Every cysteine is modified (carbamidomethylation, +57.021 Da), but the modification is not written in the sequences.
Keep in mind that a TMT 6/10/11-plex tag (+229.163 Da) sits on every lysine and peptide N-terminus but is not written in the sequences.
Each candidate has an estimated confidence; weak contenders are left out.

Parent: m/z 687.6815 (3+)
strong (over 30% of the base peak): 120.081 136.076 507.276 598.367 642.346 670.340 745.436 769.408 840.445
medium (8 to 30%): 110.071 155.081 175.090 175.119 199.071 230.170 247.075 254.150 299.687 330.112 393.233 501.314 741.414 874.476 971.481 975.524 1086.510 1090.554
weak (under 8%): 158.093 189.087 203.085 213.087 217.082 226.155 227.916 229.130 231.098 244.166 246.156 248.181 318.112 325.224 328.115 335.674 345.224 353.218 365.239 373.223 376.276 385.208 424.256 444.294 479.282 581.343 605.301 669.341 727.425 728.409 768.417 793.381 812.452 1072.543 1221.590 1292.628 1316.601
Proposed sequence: YNYVAMDTEFPGVVAR (0.99)
Molecular formula: C91[13C]4H142N21[15N]O27S
Calculated monoisotopic mass: 2060.0240 Da
Explained intensity: 91%
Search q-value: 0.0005
From protein: CCR4-NOT transcription complex subunit 7 (CNOT7, Q9UIV1)
Labelled peaks: Imm-F 120.081, Imm-Y 136.076, int. PG 155.081, y1-NH3 158.093, int. AM-CO 175.090, y1 175.119, int. DT-CO 189.087, int. DT-H2O 199.071, int. AM 203.085, int. TE-H2O 213.087, int. DT 217.082, y2-NH3 229.130, tag ion 230.170, int. TE 231.098, y2 246.156, int. MD 247.075, int. PGV 254.150, y6^2+ 299.687, int. AMD 318.112, y3 345.224, int. PGVV 353.218, a1 365.239, y7^2+ 373.223, b1 393.233, int. PGVVA 424.256, y4 444.294, a2 479.282, y5 501.314, b2 507.276, y6-NH3 581.343, y6 598.367, a3 642.346, b3 670.340, y7-NH3 728.409, a4 741.414, y7 745.436, b4 769.408, a5 812.452, b5 840.445, y8 874.476, b6 971.481, y9 975.524, y10-H2O 1072.543, b7 1086.510, y10 1090.554, y11 1221.590, y12 1292.628, b9 1316.601

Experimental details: Sample species: Homo sapiens. Sample details: strain: HEK293; material: cell lysate; treatment: anti-myc co-immunoprecipitation (PMP22 bait); extract: anti-myc immunoprecipitate; method: TMT 6-plex, MudPIT LC-MS/MS. Enzyme: trypsin. How were the ions fragmented? By HCD.